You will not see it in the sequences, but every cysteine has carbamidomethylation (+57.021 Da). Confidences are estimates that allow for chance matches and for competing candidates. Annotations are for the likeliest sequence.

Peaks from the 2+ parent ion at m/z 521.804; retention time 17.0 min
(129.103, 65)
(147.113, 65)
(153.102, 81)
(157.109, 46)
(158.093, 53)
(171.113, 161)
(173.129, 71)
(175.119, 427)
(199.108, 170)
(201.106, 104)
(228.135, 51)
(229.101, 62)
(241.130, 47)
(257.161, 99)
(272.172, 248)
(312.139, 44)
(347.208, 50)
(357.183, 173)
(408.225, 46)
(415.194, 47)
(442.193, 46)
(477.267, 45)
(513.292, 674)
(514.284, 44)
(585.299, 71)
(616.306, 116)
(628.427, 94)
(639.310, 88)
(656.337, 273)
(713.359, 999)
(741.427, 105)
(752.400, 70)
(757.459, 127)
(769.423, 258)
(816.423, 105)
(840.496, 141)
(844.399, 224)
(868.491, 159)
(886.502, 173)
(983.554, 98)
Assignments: y1-H2O (157.109) | y1-NH3 (158.093) | int(AV) (171.113) | y1 (175.119) | y2-NH3 (257.161) | b3 (415.194) | prec-NH3^2+ (513.292) | b5 (585.299) | b6-NH3 (639.310) | b6 (656.337) | a7 (741.427) | b7-NH3 (752.400) | y7 (757.459) | b7 (769.423) | a8 (840.496) | b8 (868.491) | y8 (886.502)
Peptide call: REEAVAIVR
Confidence: 0.99
Modified residues: none; Chemical formula: C44H79N15O14; Monoisotopic mass: 1041.5931 Da; Share of listed intensity explained: 49%; Precursor neutral mass: 1041.593 Da; Residues whose order the peaks leave open: A4-V5

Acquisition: In terms of species, the sample is from Moorella thermoacetica ATCC 39073. Experimental condition: strain: ATCC 39073. Protein digestion was performed with trypsin. The instrument was Orbitrap Fusion Lumos, and the fragmentation method was HCD.